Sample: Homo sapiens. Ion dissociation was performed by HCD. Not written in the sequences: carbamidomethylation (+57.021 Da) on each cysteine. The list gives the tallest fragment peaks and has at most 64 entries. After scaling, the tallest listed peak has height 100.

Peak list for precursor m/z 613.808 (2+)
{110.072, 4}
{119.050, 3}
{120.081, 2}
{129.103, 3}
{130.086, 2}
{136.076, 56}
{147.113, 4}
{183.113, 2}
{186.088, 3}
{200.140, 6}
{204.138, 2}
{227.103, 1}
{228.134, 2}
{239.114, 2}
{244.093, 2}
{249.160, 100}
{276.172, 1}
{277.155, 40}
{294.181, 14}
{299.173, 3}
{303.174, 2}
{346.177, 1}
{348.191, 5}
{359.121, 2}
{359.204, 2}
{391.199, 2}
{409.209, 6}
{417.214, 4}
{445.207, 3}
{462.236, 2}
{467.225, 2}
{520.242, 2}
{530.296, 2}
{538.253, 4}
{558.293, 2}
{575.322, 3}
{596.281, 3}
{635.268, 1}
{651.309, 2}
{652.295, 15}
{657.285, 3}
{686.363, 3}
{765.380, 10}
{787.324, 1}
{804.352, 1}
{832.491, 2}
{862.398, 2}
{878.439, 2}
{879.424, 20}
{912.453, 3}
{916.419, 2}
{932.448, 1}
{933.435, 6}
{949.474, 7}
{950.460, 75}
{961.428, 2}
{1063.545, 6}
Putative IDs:
1) YLANLNQ[Deamidated]DFK | high, 95%
Modifications: deamidation on Q7 | Calculated mass: 1225.5979 Da
Fragment matches: imm(F) at 120.081 | y1-H2O+ at 129.103 | y1-NH3+ at 130.086 | imm(Y) at 136.076 | y1+ at 147.113 | internal AN at 186.088 | internal NL-CO at 200.140 | internal NL at 228.134 | internal NQ[Deamidated] at 244.093 | a2+ at 249.160 | y2-H2O+ at 276.172 | b2+ at 277.155 | y2+ at 294.181 | internal LAN at 299.173 | b3+ at 348.191 | internal NQ[Deamidated]D at 359.121 | y3-H2O+ at 391.199 | y3+ at 409.209 | b4-NH3+ at 445.207 | b4+ at 462.236 | y8-NH3++ at 467.225 | y4-H2O+ at 520.242 | y4+ at 538.253 | b5-NH3+ at 558.293 | b5+ at 575.322 | y5-NH3+ at 635.268 | y5+ at 652.295 | y6+ at 765.380 | y7-NH3+ at 862.398 | y7+ at 879.424 | y8-H2O+ at 932.448 | b8+ at 933.435 | y8+ at 950.460 | y9+ at 1063.545